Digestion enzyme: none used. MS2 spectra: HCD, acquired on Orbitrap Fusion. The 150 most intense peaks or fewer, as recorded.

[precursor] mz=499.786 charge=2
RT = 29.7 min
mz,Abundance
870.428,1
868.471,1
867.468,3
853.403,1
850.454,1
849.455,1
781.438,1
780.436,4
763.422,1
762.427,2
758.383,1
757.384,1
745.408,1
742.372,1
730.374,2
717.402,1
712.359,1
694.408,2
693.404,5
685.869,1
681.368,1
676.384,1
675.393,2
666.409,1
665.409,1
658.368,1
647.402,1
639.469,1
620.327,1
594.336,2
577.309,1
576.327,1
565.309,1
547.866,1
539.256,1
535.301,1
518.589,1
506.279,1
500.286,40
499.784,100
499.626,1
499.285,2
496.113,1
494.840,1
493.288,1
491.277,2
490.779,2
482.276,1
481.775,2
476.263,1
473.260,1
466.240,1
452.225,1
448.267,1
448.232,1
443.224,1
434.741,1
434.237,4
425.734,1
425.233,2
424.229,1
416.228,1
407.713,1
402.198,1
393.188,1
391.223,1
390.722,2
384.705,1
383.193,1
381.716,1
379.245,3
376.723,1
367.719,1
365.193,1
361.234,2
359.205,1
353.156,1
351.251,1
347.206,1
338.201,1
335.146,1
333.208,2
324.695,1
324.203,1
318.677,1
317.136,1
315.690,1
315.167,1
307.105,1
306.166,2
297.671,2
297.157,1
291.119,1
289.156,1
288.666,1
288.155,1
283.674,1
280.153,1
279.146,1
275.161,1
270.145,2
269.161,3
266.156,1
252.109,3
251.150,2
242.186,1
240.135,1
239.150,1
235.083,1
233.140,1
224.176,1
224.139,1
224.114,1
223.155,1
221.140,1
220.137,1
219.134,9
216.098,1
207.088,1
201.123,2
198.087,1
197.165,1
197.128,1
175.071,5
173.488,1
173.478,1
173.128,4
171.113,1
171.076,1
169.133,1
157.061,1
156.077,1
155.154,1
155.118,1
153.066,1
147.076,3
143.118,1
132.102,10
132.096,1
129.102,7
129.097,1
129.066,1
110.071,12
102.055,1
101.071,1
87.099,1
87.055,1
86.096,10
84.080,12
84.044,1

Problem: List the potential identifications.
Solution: KLHNTVSSL
Posterior probability: 0.99
Runners-up: -

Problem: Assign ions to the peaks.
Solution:
  84.080 imm. K-NH3
  86.096 imm. L/I
  87.055 imm. N
  87.099 imm. L/I M+1
  110.071 imm. H
  132.102 y1
  147.076 internal SS-CO
  157.061 internal SS-H2O
  175.071 internal SS
  198.087 internal NT-H2O
  201.123 y2-H2O
  216.098 internal NT
  219.134 y2
  220.137 y2 M+1
  223.155 internal LH-CO
  224.114 internal HN-CO
  224.176 b2-H2O
  242.186 b2
  251.150 internal LH
  252.109 internal HN
  288.155 y3-H2O
  288.666 b5-H2O²⁺
  289.156 y3-H2O M+1
  297.157 internal NTV-H2O
  297.671 b5²⁺
  306.166 y3
  315.167 internal NTV
  335.146 internal HNT-H2O
  338.201 b6-H2O²⁺
  347.206 b6²⁺
  351.251 a3
  353.156 internal HNT
  361.234 b3-H2O
  365.193 internal LHN
  379.245 b3
  381.716 b7-H2O²⁺
  390.722 b7²⁺
  391.223 b7²⁺ M+1
  402.198 internal NTVS
  425.233 b8-H2O²⁺
  425.734 b8-H2O²⁺ M+1
  434.237 b8²⁺
  434.741 b8²⁺ M+1
  452.225 internal HNTV
  466.240 internal LHNT
  476.263 b4-NH3
  490.779 precursor-H2O²⁺
  491.277 precursor-H2O²⁺ M+1
  493.288 b4
  499.784 precursor²⁺
  500.286 precursor²⁺ M+1
  506.279 y5
  576.327 b5-H2O
  577.309 b5-NH3
  594.336 b5
  620.327 y6
  665.409 a6
  666.409 a6 M+1
  675.393 b6-H2O
  676.384 b6-NH3
  693.404 b6
  694.408 b6 M+1
  757.384 y7
  758.383 y7 M+1
  762.427 b7-H2O
  780.436 b7
  781.438 b7 M+1
  849.455 b8-H2O
  850.454 b8-H2O M+1
  867.468 b8
  868.471 b8 M+1

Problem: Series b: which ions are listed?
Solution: b2, b3, b4, b5, b6, b7 and b8.

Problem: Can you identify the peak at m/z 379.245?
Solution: The peak at m/z 379.245 comes from b3, that is, the first 3 residues (KLH), charge 1+.

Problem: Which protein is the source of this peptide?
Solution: Histone-lysine N-methyltransferase ASH1L (ASH1L, Q9NR48), residues 1017 to 1025.